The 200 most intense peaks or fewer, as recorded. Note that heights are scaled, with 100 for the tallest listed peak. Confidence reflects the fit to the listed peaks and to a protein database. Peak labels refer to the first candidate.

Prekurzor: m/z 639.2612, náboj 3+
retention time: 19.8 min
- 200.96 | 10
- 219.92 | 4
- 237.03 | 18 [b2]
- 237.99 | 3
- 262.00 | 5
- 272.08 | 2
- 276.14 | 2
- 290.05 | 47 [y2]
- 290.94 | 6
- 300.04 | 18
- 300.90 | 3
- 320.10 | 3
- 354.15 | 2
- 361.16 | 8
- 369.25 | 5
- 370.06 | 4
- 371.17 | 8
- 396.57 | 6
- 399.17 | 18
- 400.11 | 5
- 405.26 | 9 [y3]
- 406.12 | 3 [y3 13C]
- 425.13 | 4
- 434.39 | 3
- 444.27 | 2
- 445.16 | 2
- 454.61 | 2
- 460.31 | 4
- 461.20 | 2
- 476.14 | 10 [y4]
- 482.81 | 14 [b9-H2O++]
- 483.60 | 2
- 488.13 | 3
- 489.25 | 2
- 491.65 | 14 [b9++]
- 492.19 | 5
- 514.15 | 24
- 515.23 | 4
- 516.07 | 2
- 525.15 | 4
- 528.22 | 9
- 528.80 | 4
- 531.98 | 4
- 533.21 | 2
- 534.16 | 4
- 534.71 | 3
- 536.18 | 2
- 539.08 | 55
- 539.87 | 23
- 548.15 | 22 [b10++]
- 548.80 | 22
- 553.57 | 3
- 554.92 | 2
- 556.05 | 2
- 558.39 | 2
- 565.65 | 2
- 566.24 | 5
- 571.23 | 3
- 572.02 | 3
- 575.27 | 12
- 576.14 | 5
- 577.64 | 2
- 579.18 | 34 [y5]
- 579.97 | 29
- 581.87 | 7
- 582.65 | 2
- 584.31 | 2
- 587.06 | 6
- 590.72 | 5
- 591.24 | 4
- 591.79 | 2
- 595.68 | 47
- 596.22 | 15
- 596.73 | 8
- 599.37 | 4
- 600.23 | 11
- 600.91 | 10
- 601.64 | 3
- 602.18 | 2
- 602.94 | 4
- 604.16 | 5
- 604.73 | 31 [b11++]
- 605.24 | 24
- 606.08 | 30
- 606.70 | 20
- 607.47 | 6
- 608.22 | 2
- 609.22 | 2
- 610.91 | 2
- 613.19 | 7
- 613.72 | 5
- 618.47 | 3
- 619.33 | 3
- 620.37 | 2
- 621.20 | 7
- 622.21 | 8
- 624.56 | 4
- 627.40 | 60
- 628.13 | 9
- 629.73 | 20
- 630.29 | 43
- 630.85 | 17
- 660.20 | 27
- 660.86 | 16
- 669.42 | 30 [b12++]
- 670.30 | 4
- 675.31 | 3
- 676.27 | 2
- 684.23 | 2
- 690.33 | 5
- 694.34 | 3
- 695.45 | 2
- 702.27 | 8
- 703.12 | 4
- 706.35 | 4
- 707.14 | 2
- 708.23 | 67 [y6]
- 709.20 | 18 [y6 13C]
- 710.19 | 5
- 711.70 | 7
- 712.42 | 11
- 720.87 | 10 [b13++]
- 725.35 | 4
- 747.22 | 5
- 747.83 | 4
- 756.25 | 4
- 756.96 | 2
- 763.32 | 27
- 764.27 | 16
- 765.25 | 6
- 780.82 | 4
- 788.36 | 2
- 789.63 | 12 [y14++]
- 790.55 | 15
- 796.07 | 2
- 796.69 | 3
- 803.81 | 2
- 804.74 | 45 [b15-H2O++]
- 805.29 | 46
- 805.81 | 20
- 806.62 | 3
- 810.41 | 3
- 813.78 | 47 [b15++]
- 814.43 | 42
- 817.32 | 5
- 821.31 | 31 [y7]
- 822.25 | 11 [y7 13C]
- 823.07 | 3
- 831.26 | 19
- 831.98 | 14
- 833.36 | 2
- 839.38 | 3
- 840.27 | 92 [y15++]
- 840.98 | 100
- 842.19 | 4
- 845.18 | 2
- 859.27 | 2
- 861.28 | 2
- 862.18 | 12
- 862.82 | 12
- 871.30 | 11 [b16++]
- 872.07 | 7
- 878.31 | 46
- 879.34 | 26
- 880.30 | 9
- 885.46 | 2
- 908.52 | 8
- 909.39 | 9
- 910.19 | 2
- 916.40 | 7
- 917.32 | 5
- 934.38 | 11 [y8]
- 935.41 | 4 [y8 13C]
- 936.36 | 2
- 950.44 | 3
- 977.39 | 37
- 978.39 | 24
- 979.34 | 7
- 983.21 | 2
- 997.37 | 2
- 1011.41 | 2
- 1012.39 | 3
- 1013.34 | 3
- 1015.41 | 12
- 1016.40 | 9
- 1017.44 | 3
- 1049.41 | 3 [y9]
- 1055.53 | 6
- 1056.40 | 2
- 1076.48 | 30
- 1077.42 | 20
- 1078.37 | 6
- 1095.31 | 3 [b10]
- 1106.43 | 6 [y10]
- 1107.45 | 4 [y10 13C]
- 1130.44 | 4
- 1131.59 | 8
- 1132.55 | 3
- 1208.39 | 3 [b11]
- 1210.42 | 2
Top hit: VHTECCHGDLLECADDR
Estimated probability: 99%
Alternative assignments: n/a
Modifications: none
Mass error: -2.1 ppm
Intensity explained: 28%
Backbone bonds with an ion: 12 of 16
Residues whose order the peaks leave open: V1-H2, E4-H7

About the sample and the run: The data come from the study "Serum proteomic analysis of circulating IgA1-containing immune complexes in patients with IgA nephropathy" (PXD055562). Derived from Homo sapiens. The protease here was trypsin. Spectrometer: LTQ Orbitrap Velos. Fragment m/z values are accurate only to about 0.5.